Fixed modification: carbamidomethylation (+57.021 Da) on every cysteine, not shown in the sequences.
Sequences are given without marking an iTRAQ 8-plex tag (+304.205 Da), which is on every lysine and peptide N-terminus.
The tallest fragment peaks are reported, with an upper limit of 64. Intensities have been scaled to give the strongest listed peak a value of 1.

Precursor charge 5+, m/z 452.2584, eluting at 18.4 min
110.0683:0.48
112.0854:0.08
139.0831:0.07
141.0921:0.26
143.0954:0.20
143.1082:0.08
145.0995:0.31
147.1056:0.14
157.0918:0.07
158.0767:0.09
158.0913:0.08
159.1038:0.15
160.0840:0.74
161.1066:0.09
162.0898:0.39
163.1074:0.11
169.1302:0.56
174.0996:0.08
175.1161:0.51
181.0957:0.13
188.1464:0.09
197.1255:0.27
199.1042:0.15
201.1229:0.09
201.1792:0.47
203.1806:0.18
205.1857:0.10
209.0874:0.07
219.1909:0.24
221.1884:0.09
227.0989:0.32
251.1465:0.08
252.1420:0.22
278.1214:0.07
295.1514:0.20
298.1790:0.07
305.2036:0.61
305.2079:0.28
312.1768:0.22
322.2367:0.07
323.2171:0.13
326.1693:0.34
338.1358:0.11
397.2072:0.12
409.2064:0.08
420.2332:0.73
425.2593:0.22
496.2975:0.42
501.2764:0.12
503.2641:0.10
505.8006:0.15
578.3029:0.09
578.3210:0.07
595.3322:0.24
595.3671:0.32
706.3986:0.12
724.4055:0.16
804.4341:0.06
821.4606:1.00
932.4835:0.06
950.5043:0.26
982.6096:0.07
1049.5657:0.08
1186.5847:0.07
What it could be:
  DTGKTPVEPEVAIHR - secure
Modified residues: only the fixed ones
Formula: C85[13C]14H165N27[15N]2O30
Calculated monoisotopic mass: 2256.2688 Da
Error: -5.8 ppm
Matched intensity: 43%
Cleavages seen: 12 of 14
Species: Mus musculus
Residues the ladder does not order: T2-G3, T5-P6
Matched peaks:
110.0683 → immonium H
112.0854 → immonium R-NH3
158.0913 → y1-NH3+
175.1161 → y1+
295.1514 → y2-NH3+
312.1768 → y2+
326.1693 → internal-PVE
397.2072 → internal-PEVA
420.2332 → b1+
425.2593 → y3+
496.2975 → y4+
503.2641 → b2-H2O+
505.8006 → b4++
578.3029 → b3+
595.3671 → y5+
706.3986 → y6-H2O+
724.4055 → y6+
804.4341 → y7-NH3+
821.4606 → y7+
932.4835 → y8-H2O+
950.5043 → y8+
1049.5657 → y9+

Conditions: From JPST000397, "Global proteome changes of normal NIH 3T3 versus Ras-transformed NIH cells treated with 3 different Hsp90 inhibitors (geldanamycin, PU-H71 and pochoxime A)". Sampled organism(s): Mus musculus. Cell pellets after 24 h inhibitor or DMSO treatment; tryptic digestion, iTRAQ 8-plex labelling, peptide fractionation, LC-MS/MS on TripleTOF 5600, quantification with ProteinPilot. Proteins were proteolysed with trypsin. Source instrument: TripleTOF 5600.